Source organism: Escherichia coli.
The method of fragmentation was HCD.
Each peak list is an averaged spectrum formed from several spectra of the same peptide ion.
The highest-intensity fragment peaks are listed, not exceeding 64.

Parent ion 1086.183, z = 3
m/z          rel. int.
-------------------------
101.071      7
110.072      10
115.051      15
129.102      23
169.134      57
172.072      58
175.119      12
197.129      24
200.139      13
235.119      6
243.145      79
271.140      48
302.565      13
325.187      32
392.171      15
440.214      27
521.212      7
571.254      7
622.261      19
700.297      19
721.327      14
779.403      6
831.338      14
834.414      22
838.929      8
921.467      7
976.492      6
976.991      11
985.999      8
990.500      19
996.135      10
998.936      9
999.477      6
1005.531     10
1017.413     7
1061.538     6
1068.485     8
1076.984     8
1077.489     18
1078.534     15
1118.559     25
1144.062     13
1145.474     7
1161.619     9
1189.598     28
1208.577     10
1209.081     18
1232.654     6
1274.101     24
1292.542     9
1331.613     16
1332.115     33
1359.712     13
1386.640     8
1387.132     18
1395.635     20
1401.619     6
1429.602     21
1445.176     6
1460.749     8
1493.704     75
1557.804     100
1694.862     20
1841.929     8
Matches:
* [Carbamyl]-AGVPVQDMEMWQFHPTGIAGAGVLVTEGC[Carbamidomethyl]R 0.99
Modified residues: carbamylation on the N-terminus and carbamidomethylation on C29 | Explained intensity: 84% | From protein: Succinate dehydrogenase flavoprotein subunit (sdhA, P0AC41) | Location: 229-258 | Species: Escherichia coli | Order not shown by the fragments: W11-Q12, G17-I18, G22-V23, G28-C29
Assigned peaks:
- y16, 1557.804
- a3, 243.145
- y27^2, 1493.704
- b2, 172.072
- internal VP-CO, 169.134
- b3, 271.140
- y24^2 13C, 1332.115
- internal PVQ, 325.187
- y12, 1189.598
- internal PVQD, 440.214
- y11, 1118.559
- internal VP, 197.129
- y23^2, 1274.101
- y7, 834.414
- y17, 1694.862
- y25^2, 1395.635
- y9, 990.500
- internal PVQDME, 700.297
- y5, 622.261
- y25-NH3^2, 1387.132
- y22^2 13C, 1209.081
- y24^2, 1331.613
- y3, 392.171
- b1, 115.051
- y20^2, 1078.534
- y6, 721.327
- y21^2, 1144.062
- y14, 1359.712
- y1, 175.119
- y19-NH3^2, 976.991
- y22^2, 1208.577
- Imm-H, 110.072
- y27^3, 996.135
- y18, 1841.929
- y15, 1460.749
- y17-H2O^2, 838.929
- y25-H2O^2, 1386.640
- Imm-Q, 101.071
- y4, 521.212
- internal PVQDM, 571.254
- y18^2, 921.467
- y26^2, 1445.176
- y10, 1061.538
- y16^2, 779.403
- y19-H2O^2, 976.492
- internal HP, 235.119